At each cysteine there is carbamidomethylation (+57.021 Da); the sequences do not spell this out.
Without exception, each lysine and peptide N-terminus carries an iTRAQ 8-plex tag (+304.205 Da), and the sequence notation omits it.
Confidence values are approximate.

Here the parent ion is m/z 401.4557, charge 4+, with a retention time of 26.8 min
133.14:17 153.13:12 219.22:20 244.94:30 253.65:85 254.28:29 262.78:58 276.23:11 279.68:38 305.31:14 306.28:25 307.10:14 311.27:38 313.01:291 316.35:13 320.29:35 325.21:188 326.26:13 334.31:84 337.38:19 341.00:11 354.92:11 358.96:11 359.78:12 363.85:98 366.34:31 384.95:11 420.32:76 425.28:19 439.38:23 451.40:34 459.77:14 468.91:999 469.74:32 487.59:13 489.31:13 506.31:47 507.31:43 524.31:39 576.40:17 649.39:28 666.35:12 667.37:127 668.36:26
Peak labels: y(1) +K at 451.40; y(2) 2+ +C at 306.28; y(3) 2+ +D at 363.85; y(5) 2+ +PL at 468.91; b(3) +DSC at 667.37; b(3) 2+ at 334.31; b(5) 2+ +PL at 439.38; b(3)-H2O at 649.39; b(3) isotope at 668.36
Sequence: DSCPLDCK (99%)
Modifications: only the fixed ones
Calculated monoisotopic mass: 1601.8003 Da
Error: -4.1 ppm
Backbone bonds with an ion: 4 of 7
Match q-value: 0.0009
Measured neutral mass: 1601.794 Da

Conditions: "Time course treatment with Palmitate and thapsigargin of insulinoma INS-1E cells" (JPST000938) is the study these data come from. Sample from Rattus rattus. Sample conditions: material: INS-1E insulinoma cells; strain: INS-1E. The proteins underwent trypsin digestion. The mass spectrometer used was LTQ Orbitrap Velos, with CID as the fragmentation method. Fragment tolerance: 0.5 m/z.